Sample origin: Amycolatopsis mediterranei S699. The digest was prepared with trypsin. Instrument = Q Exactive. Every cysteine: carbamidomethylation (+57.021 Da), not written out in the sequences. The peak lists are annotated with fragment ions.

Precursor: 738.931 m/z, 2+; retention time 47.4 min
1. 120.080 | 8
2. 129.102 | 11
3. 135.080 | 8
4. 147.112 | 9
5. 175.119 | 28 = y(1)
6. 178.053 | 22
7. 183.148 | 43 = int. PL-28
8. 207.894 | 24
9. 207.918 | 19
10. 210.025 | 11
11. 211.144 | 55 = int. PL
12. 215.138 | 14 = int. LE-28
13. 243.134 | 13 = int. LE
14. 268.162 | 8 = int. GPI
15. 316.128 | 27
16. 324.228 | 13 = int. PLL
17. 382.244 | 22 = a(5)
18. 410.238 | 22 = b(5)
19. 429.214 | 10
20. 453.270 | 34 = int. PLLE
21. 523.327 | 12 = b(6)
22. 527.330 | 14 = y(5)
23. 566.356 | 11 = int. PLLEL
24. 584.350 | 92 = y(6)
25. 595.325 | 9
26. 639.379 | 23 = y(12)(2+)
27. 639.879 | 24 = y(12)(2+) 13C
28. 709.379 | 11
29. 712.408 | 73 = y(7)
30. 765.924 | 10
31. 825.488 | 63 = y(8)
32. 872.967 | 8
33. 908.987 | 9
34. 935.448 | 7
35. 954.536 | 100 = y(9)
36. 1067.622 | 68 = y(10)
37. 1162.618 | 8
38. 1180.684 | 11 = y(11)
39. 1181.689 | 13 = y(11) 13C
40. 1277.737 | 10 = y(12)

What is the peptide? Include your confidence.
AGAPLLELQGPIAAR
Probability: 99%
Competing matches: none found

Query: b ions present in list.
b5 and b6.

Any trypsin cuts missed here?
Missed sites: 0.